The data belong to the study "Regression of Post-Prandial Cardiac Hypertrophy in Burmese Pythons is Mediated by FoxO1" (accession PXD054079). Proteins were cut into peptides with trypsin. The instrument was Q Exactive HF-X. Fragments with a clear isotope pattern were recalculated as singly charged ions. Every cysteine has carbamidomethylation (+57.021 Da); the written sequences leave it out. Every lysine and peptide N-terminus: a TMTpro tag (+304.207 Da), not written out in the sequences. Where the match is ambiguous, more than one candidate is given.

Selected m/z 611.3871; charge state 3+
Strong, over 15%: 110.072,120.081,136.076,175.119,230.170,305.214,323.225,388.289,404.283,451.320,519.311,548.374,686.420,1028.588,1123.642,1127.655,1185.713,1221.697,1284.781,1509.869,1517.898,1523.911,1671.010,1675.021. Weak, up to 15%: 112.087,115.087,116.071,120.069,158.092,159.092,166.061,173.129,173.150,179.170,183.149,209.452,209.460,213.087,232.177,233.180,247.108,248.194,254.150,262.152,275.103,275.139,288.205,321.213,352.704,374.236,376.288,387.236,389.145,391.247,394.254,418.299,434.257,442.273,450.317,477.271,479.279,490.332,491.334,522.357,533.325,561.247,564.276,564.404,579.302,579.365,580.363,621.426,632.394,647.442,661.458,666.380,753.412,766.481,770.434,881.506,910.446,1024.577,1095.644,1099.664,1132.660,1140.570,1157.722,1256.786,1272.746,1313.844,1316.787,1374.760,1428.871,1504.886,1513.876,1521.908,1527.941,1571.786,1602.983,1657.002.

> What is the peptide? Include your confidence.
VDFSKVPK
Match confidence: 99%

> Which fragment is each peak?
F immonium (120.08) | tag ion (305.21) | a1 (376.29) | b1 (404.28) | y1 (451.32) | b2 (519.31) | y2 (548.37) | y3 (647.44) | b3 (666.38) | b4 (753.41) | FSKV internal (766.48) | a5 (1157.72) | b5 (1185.71) | a6 (1256.79) | b6 (1284.78) | y6 (1313.84) | y7 (1428.87)

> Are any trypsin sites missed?
1 missed: after K5.

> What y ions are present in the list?
y1, y2, y3, y6 and y7.